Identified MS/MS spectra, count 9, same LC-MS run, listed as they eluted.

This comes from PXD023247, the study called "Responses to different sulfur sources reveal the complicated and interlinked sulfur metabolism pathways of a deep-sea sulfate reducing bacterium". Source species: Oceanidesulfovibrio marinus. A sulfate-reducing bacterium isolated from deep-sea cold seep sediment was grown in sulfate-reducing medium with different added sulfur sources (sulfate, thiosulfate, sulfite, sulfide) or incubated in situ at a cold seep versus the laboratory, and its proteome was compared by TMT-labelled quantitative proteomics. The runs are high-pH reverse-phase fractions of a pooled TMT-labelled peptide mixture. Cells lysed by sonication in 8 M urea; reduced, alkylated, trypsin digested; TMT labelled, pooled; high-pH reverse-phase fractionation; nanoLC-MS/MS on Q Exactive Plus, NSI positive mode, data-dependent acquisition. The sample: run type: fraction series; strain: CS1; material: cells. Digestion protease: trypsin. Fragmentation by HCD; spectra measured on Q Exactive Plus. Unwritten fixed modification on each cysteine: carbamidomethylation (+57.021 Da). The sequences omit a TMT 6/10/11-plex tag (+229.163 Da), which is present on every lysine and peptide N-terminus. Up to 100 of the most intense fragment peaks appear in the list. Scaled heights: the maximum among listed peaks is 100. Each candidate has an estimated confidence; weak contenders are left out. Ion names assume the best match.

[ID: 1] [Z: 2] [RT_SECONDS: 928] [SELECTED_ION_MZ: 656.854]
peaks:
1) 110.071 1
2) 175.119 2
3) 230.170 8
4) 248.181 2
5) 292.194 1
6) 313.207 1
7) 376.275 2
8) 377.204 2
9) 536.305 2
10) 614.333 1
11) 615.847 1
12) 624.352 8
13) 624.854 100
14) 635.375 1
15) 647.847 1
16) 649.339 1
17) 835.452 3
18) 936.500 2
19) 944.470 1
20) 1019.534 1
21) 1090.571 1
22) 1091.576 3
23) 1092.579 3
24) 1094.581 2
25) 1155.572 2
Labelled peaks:
376.28  y1
536.31  y2
635.38  y3
835.45  y5
936.50  y6
377.20  b1
614.33  b4-CH4SO
624.85  precursor-CH4SO^2
647.85  precursor-H2O^2
230.17  tag ion
Putative peptide: M(ox)TAEVCK
Probability correct: 0.90
From protein: Beta-phosphoglucomutase (DQK91_13155, A0A6P1ZF19)
Neutral mass: 1311.693 Da
Order not fixed by the main ion series: A3-E4

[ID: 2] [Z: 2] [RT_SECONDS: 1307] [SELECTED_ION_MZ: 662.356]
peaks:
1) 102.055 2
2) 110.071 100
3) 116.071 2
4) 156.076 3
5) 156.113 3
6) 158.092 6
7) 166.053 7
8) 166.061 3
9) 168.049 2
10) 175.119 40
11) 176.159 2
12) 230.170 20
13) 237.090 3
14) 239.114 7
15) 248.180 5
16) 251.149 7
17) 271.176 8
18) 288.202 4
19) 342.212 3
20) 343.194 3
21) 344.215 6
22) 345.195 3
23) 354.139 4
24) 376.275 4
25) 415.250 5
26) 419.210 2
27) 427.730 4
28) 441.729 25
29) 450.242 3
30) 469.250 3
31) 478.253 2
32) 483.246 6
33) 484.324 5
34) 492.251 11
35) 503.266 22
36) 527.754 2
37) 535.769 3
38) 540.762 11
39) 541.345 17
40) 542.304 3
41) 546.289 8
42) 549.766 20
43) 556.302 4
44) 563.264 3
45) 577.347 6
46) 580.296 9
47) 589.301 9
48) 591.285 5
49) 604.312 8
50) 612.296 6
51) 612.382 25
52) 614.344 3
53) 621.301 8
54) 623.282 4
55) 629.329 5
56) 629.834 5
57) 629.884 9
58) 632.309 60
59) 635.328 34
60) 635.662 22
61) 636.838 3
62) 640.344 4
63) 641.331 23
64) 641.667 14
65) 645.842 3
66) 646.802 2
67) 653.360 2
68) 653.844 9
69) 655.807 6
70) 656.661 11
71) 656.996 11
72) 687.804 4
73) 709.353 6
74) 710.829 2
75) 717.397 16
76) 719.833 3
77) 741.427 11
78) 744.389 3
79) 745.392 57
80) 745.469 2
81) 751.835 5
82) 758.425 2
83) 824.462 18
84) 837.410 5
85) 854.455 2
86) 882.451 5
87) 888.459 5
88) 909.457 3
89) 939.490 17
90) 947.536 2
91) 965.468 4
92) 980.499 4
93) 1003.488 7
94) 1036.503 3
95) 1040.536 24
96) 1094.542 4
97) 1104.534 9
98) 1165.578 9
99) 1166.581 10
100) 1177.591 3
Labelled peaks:
175.12  y1
288.20  y2
909.46  y7
980.50  y8
344.22  b1
415.25  b2
546.29  b3
709.35  b4
837.41  b5
965.47  b6
1036.50  b7
158.09  y1-NH3
271.18  y2-NH3
342.21  y3-NH3
653.84  precursor-NH3^2
230.17  tag ion
Putative peptide: NAMYQQALR
Probability correct: 0.90
Neutral mass: 1322.697 Da
Order not fixed by the main ion series: none
Likely interfering peptide: TGDEIHTDM(ox)EAGPVLR, charge 3, m/z 662.66; its peaks: y4 484.32, b3 503.27, y5 541.35, y6 612.38, b4 632.31, y7 741.43, b5 745.39, b6 882.45, y8 888.46, y9 1003.49, y10 1104.53

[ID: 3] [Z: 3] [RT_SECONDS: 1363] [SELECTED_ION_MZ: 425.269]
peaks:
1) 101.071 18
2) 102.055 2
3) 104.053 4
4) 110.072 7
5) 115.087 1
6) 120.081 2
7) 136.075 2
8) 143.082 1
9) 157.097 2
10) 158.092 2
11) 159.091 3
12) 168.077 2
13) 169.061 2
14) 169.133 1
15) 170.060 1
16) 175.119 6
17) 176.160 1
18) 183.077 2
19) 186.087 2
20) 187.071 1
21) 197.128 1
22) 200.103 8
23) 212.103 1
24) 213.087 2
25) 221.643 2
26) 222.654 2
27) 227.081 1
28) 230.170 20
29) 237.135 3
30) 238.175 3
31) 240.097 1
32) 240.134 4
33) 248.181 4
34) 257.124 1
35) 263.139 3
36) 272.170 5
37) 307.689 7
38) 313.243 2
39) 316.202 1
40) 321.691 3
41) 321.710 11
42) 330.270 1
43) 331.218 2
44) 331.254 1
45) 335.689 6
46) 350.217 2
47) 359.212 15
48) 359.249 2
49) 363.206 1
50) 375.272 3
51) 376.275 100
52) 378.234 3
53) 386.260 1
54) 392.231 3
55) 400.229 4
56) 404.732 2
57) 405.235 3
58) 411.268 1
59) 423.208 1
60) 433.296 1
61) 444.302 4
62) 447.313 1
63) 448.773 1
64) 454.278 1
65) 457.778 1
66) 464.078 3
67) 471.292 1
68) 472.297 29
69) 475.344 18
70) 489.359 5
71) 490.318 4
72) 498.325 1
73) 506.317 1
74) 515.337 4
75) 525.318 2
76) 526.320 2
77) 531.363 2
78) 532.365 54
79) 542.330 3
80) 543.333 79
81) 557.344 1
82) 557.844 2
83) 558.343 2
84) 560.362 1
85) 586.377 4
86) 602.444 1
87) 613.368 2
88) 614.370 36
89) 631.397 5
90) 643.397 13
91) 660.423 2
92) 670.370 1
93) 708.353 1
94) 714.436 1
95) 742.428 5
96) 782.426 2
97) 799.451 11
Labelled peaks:
376.28  y1
475.34  y2
238.18  y2^2
532.37  y3
660.42  y4
359.21  b1
472.30  b2
543.33  b3
614.37  b4
742.43  b5
799.45  b6
359.25  y1-NH3
643.40  y4-NH3
714.44  y5-NH3
525.32  b3-H2O
782.43  b6-NH3
331.22  a1
444.30  a2
515.34  a3
586.38  a4
115.09  int(AA-CO)
143.08  int(AA)
157.10  int(GV)
158.09  int(QG-CO)
186.09  int(QG)
200.10  int(AQ)
257.12  int(AQG)
101.07  imm Q
102.06  imm E
230.17  tag ion
Putative peptide: EIAAQGVK
Probability correct: 0.99
From protein: Imidazole glycerol phosphate synthase subunit HisF (hisF, A0ABX6NIH8)
Neutral mass: 1272.785 Da
Order not fixed by the main ion series: none

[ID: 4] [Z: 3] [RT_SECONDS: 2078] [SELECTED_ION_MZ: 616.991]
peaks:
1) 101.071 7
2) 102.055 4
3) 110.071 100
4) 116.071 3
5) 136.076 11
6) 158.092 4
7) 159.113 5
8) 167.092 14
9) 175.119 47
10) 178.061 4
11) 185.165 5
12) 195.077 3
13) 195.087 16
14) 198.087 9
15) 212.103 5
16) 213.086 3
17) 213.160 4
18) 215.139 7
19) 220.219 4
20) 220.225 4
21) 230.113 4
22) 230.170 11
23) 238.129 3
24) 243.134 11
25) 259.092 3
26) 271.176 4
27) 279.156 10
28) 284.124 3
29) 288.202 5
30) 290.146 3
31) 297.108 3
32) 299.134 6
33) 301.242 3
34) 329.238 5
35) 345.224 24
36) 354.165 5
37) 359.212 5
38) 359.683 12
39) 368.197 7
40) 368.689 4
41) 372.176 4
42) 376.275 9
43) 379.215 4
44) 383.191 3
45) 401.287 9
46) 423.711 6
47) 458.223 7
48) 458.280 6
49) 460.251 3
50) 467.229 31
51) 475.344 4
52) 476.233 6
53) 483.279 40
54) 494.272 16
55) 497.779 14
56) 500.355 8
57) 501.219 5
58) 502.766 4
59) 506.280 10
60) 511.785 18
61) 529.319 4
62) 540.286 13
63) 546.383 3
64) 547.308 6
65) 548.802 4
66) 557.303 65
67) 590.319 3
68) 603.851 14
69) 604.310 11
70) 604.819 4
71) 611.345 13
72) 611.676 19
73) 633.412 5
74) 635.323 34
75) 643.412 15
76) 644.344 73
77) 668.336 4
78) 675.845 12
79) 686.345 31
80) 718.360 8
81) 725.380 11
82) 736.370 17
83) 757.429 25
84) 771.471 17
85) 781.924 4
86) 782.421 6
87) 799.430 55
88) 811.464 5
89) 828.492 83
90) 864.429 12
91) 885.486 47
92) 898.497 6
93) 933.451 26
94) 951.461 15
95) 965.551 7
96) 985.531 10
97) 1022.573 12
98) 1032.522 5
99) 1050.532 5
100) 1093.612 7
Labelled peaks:
175.12  y1
345.22  y3
460.25  y4
557.30  y5
279.16  y5^2
686.35  y6
799.43  y7
898.50  y8
985.53  y9
359.21  b1
506.28  b2
635.32  b3
736.37  b4
864.43  b5
951.46  b6
1050.53  b7
158.09  y1-NH3
668.34  y6-H2O
718.36  b4-H2O
933.45  b6-H2O
1032.52  b7-H2O
284.12  int(PDA)
383.19  int(PDAV)
101.07  imm Q
102.06  imm E
230.17  tag ion
Putative peptide: EFETQSVIEPDAVR
Probability correct: 0.99
Neutral mass: 1847.951 Da
Order not fixed by the main ion series: A12-V13

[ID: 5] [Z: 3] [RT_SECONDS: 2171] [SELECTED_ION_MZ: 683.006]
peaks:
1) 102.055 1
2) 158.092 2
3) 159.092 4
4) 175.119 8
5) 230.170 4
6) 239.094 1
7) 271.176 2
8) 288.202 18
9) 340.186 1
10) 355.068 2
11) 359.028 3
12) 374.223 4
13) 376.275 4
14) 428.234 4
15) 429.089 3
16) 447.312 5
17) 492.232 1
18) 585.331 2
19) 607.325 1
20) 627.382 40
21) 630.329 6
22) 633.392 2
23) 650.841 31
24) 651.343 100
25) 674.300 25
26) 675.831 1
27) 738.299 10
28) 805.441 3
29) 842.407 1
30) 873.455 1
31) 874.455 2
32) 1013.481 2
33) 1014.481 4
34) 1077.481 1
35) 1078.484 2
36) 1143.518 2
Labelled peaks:
376.28  y1
447.31  y2
633.39  y3
805.44  y5
630.33  b4
842.41  b6
102.06  imm E
159.09  imm W
230.17  tag ion
Putative peptide: IDGDPDDGEVGDWAK
Probability correct: 0.90
From protein: Flavodoxin (DQK91_10335, A0A6P1ZH82)
Neutral mass: 2045.996 Da
Order not fixed by the main ion series: I1-D4, P5-D6, D7-V10, G11-D12
Likely interfering peptide: M(ox)DMDPLELR, charge 2, m/z 682.84; its peaks: y1 175.12, y2 288.20, b2 492.23, y5 627.38, b4 738.30, y7 873.46, b7 1077.48

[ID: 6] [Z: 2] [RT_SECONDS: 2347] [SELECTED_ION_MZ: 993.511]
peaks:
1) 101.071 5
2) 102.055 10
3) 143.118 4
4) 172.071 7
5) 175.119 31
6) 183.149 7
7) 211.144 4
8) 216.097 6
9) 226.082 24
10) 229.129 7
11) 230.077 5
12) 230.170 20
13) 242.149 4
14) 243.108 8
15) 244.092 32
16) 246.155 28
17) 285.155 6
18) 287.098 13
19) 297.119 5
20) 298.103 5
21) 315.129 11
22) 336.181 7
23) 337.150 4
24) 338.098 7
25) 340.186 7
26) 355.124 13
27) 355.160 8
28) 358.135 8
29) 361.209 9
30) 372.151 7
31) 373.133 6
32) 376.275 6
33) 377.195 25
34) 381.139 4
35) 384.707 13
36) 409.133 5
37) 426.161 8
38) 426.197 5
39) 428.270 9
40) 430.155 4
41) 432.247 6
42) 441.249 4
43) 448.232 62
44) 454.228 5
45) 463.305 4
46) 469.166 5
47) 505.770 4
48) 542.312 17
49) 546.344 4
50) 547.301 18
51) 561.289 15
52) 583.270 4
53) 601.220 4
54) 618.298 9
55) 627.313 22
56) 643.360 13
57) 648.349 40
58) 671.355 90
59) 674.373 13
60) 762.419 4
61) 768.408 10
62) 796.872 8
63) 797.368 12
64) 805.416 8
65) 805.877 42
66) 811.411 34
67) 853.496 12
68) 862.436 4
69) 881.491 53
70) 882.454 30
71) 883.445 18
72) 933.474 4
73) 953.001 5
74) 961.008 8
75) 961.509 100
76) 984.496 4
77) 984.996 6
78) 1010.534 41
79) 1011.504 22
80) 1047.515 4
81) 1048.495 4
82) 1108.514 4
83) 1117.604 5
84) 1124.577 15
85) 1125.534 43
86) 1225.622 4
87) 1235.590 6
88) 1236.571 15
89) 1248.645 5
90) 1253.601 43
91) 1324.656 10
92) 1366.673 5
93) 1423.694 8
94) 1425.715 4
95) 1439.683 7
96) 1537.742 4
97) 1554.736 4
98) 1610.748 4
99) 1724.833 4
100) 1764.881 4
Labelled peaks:
376.28  y1
463.31  y2
1124.58  y8
1425.72  y11
361.21  b1
432.25  b2
561.29  b3
674.37  b4
805.42  b5
862.44  b6
933.47  b7
1047.52  b8
1610.75  b13
546.34  y3-CH4SO
762.42  y5-CH4SO
1117.60  y9-CH4SO
1248.65  y10-CH4SO
1537.74  y12-NH3
961.51  precursor-CH4SO^2
984.50  precursor-H2O^2
985.00  precursor-NH3^2
102.06  imm E
230.17  tag ion
Putative peptide: MAEIMGANISEM(ox)SK
Probability correct: 0.90
From protein: Iron-containing alcohol dehydrogenase (DQK91_21595, A0A6P1Z9T4)
Neutral mass: 1985.007 Da
Order not fixed by the main ion series: I9-M12

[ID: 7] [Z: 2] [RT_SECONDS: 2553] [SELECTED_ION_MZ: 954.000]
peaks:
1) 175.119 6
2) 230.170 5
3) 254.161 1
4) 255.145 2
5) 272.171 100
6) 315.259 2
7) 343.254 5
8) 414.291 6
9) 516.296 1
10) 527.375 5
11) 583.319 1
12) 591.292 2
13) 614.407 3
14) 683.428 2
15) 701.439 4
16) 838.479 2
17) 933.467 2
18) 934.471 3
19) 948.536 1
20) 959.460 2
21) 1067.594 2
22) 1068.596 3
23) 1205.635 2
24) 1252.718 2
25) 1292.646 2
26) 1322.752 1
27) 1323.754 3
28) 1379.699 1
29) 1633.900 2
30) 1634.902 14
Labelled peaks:
175.12  y1
591.29  y5
959.46  y9
516.30  b3
948.54  b7
230.17  tag ion
Putative peptide: TGQVFSVPVGDEVMGR
Probability correct: 0.90
From protein: ATP synthase subunit alpha (atpA, A0A6P1ZNI9)
Neutral mass: 1905.985 Da
Order not fixed by the main ion series: T1-Q3, V4-V7, P8-D11, E12-G15
Likely interfering peptide: IAISSPGPDLAAPVDPR, charge 2, m/z 953.04; its peaks: y2 272.17, b2 414.29, b3 527.38, y5 583.32, b4 614.41, b5 701.44, y8 838.48, b9 1067.59, b12 1322.75, b15 1633.90

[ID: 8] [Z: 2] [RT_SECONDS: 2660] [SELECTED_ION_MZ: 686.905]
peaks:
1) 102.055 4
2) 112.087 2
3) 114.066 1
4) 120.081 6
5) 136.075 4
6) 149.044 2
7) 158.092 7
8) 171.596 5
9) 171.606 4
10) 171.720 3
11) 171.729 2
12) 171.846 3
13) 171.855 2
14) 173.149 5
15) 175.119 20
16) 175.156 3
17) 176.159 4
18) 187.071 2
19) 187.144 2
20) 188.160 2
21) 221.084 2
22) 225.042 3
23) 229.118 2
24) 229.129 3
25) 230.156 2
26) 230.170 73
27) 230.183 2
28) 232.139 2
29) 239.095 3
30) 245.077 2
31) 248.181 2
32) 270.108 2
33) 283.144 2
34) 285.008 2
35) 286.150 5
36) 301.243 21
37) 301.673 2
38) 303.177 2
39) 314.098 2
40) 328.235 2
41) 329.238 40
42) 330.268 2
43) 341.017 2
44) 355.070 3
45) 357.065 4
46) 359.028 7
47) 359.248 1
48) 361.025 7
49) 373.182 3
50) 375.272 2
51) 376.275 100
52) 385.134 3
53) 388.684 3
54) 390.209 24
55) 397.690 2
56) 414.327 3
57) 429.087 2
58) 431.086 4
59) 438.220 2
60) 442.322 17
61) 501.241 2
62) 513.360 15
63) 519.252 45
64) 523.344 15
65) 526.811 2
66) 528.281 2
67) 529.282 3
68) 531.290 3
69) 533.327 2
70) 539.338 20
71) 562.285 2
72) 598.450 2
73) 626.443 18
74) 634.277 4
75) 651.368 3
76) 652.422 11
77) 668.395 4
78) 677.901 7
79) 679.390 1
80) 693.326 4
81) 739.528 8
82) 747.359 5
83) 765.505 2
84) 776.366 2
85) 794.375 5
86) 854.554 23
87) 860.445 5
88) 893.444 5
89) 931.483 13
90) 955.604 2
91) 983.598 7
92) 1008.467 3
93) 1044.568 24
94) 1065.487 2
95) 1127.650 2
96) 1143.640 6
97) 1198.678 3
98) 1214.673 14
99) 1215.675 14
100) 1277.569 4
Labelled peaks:
175.12  y1
303.18  y3
390.21  y4
519.25  y5
634.28  y6
747.36  y7
860.45  y8
931.48  y9
1044.57  y10
329.24  b1
442.32  b2
513.36  b3
626.44  b4
739.53  b5
854.55  b6
983.60  b7
1127.65  b9
1198.68  b10
158.09  y1-NH3
229.13  y2-NH3
286.15  y3-NH3
373.18  y4-NH3
501.24  y5-H2O
301.24  a1
414.33  a2
598.45  a4
955.60  a7
677.90  precursor-H2O^2
229.12  int(LD)
245.08  int(DE)
102.06  imm E
112.09  imm R-NH3
230.17  tag ion
Putative peptide: VIALLDESGAR
Probability correct: 0.99
From protein: Alanine--tRNA ligase (alaS, A0ABX6NMT4)
Neutral mass: 1371.795 Da
Order not fixed by the main ion series: none
Likely interfering peptide: MNSMTVDGETILYK, charge 3, m/z 687.37; its peaks: y1 376.28, y2 539.34, b3 562.29, y3 652.42, b4 693.33, y4 765.51, b5 794.38, b6 893.44, b7 1008.47, b8 1065.49

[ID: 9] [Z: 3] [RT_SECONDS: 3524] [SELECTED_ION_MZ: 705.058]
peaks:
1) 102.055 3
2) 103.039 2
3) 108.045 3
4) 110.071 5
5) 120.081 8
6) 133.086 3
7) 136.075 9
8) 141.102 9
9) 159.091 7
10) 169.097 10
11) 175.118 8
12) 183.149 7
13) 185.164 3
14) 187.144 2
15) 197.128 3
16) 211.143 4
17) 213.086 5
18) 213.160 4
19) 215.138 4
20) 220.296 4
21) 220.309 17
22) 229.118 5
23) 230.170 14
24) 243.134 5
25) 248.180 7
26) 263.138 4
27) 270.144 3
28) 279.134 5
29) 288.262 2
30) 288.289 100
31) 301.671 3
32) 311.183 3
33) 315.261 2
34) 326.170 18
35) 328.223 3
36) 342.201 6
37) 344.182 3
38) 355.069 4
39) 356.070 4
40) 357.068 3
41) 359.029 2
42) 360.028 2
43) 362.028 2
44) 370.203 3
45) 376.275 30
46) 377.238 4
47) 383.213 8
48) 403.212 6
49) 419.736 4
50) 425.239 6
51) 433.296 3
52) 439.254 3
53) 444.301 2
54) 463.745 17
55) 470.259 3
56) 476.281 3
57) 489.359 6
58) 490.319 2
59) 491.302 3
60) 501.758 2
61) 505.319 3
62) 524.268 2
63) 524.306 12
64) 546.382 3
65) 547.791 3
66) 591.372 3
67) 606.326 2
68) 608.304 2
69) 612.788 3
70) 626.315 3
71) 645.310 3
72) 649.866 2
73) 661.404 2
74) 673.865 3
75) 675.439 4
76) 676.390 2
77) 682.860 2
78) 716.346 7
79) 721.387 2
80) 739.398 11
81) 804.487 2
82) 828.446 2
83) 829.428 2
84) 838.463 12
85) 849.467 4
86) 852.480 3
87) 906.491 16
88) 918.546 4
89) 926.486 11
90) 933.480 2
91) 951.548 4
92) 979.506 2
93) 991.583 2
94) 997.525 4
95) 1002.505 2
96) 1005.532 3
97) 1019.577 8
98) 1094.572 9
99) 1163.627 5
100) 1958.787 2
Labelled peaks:
175.12  y1
383.21  y3
645.31  y5
716.35  y6
829.43  y7
926.49  y8
463.75  y8^2
997.53  y9
1094.57  y10
547.79  y10^2
377.24  b1
524.31  b2
849.47  b5
906.49  b6
1019.58  b7
979.51  y9-H2O
991.58  a7
326.17  int(PLD)
110.07  imm H
120.08  imm F
230.17  tag ion
Putative peptide: FFPLDGLPAPLAFDHAR
Probability correct: 0.90
Neutral mass: 2112.152 Da
Order not fixed by the main ion series: P3-D5, F13-D14, H15-A16